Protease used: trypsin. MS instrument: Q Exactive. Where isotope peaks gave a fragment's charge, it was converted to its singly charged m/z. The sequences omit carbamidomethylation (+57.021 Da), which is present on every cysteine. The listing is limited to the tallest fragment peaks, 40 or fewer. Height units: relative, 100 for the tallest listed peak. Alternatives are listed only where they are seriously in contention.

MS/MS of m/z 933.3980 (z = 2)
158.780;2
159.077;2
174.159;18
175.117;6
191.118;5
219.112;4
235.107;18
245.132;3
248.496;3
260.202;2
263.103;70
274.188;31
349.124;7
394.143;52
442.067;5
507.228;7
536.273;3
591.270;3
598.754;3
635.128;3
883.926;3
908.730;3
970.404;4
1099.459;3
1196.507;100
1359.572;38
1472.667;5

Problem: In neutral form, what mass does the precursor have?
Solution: The neutral mass is 1864.781 Da, from (m/z − 1.00728) × 2.

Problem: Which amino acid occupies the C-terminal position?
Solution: It is arginine (R).

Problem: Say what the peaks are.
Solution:
y1 175.12
a2 235.11
internal MI 245.13
b2 263.10
y2 274.19
b3 394.14
b4 507.23
y5 591.27
y10^2 598.75
y8 970.40
y9 1099.46
y10 1196.51
y11 1359.57
y12 1472.67

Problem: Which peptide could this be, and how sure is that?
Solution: DFMIYPEYTDSDDVR, very strong

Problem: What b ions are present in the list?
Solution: b2, b3 and b4.

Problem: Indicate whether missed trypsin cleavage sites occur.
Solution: No missed cleavages.

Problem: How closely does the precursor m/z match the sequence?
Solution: Referenced to the computed m/z of 933.3985, the error is -0.6 ppm.

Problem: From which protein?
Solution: Acyl-CoA dehydrogenase family member 9, mitochondrial (acdh-13, H2KYN3), residues 65 to 79.